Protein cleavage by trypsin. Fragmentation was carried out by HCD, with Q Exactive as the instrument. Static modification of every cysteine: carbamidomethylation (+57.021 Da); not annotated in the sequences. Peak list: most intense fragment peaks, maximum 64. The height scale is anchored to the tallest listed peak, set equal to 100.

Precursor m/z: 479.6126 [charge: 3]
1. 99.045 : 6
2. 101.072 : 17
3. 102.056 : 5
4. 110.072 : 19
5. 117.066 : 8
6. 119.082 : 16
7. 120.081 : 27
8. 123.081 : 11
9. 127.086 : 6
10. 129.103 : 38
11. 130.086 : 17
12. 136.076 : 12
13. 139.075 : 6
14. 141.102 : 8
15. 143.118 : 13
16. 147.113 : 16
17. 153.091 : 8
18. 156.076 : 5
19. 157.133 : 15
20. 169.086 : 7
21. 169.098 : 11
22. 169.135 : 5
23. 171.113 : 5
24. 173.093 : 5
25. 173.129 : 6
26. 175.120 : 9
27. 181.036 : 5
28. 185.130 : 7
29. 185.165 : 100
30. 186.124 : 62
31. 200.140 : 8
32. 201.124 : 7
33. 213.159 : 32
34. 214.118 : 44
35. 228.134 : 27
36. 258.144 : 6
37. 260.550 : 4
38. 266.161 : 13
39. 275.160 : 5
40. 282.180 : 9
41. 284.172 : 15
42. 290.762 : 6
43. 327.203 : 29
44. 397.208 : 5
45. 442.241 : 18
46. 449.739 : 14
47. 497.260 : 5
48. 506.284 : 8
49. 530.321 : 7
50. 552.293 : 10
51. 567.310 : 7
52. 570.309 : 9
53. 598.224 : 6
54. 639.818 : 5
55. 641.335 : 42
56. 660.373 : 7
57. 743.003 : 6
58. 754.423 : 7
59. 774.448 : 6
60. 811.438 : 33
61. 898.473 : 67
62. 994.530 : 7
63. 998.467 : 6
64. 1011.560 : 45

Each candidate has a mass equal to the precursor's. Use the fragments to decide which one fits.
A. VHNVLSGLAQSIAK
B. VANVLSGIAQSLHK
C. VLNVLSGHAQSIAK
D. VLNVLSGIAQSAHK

The answer is D, VLNVLSGIAQSAHK.

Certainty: 0.99
Annotated peaks: 101.072: immonium Q, 110.072: immonium H, 129.103: y1-H2O, 130.086: y1-NH3, 143.118: internal GI-CO, 147.113: y1, 157.133: internal IA-CO, 171.113: internal GI, 173.129: internal LS-CO, 185.130: internal IA, 185.165: a2, 186.124: internal NV-CO, 200.140: internal LN-CO, 201.124: internal LS, 213.159: b2, 214.118: internal NV, 228.134: internal LN, 258.144: internal LSG, 266.161: y2-H2O, 284.172: y2, 327.203: b3, 442.241: y4, 449.739: y9 2+, 506.284: y10 2+, 552.293: y5-H2O, 641.335: y6, 660.373: y13-H2O 2+, 754.423: y7, 811.438: y8, 898.473: y9, 994.530: y10-NH3, 1011.560: y10